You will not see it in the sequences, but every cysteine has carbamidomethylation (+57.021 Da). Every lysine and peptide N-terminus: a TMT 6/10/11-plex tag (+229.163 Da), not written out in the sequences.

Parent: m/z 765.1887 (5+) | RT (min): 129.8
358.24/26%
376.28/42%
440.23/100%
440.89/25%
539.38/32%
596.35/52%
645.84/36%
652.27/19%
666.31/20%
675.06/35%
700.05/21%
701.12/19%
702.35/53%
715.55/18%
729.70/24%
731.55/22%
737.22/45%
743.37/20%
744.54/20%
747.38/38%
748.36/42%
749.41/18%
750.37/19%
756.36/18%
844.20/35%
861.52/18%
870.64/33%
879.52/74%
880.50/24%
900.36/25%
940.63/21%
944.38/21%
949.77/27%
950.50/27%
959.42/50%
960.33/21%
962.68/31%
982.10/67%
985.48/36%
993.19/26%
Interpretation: QPNCDDPETEEAALVAIDYINQNLPWGYK 0.90
PTMs: only the fixed ones
Molecular formula: C164[13C]8H259N39[15N]2O55S
Precursor mass error: +10.7 ppm
Intensity explained: 48%
Backbone bonds with an ion: 12 of 28
Taxon: Homo sapiens
Observed mass: 3820.907 Da
Marked peaks:
358.24/26% b(1)
376.28/42% y(1)
440.23/100% y(5)++
440.89/25% unassigned
539.38/32% y(2)
596.35/52% y(3)
645.84/36% unassigned
652.27/19% unassigned
666.31/20% unassigned
675.06/35% y(9)++
700.05/21% unassigned
701.12/19% unassigned
702.35/53% unassigned
715.55/18% unassigned
729.70/24% unassigned
731.55/22% y(10)++
737.22/45% unassigned
743.37/20% unassigned
744.54/20% unassigned
747.38/38% unassigned
748.36/42% unassigned
749.41/18% unassigned
750.37/19% unassigned
756.36/18% unassigned
844.20/35% unassigned
861.52/18% y(5)-H2O
870.64/33% y(12)++
879.52/74% y(5)
880.50/24% y(5) M+1
900.36/25% b(14)++
940.63/21% unassigned
944.38/21% unassigned
949.77/27% unassigned
950.50/27% unassigned
959.42/50% b(6)
960.33/21% b(6) M+1
962.68/31% y(14)++
982.10/67% unassigned
985.48/36% b(16)++
993.19/26% unassigned

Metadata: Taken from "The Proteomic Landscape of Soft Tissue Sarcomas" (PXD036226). In terms of species, the sample is from Homo sapiens. Sample details: material: formalin-fixed paraffin-embedded tumour tissue; clinical group: soft tissue sarcoma; mixed: 10 sarcoma patient samples plus pooled reference; fraction: high-pH fraction 05. Digested with trypsin. Instrument: Orbitrap Fusion Lumos; fragmentation: CID. Fragment m/z values are accurate only to about 0.5.